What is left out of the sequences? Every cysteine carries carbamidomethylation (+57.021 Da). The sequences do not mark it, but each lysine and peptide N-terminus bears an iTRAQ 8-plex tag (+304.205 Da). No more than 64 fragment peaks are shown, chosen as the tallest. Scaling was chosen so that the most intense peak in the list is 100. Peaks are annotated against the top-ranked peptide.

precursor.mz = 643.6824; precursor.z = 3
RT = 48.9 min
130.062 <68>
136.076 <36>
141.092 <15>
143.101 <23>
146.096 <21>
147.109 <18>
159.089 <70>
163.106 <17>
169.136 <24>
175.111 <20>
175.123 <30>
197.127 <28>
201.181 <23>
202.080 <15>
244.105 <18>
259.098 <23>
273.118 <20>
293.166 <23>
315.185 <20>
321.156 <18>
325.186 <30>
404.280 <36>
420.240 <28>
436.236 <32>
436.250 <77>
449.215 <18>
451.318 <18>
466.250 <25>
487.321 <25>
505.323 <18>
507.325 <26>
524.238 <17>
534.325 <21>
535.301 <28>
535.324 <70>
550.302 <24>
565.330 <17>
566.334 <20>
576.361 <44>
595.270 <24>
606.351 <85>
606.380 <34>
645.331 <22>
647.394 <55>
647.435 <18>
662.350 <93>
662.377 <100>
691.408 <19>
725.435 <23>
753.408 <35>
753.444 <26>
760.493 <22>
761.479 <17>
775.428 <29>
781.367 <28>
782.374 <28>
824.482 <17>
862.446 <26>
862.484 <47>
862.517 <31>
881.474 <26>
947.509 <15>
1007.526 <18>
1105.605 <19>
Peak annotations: y3+ +QYR = 466.250, y5+ +PV = 662.350, y6+ +L = 775.428, y7+ +S = 862.484, b1+ +M = 436.250, b2+ +V = 535.324, b3+ +A = 606.351, b4+ +F = 753.408, b6+ +AG = 881.474, y2-NH3+ = 321.156, y3-NH3+ = 449.215, y5-NH3+ = 645.331, a2+ = 507.325, internal PVQ = 325.186, immonium Y = 136.076, immonium W = 159.089
Putative IDs:
* MVAFAGWSLPVQYR [0.99]
Mods: only the fixed ones
Theoretical neutral mass: 1928.0285 Da
Matched intensity: 36%
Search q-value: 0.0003
Protein: Aminomethyltransferase (AMT, A0ABI7ZV58)
Location: 49-62
Species: Felis catus

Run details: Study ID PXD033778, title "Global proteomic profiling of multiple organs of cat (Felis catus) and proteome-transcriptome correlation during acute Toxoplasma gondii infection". The specimen is from Felis catus. Recorded for this sample: time: 7 days post-infection. Protease for the digest: trypsin. Measured on TripleTOF 5600.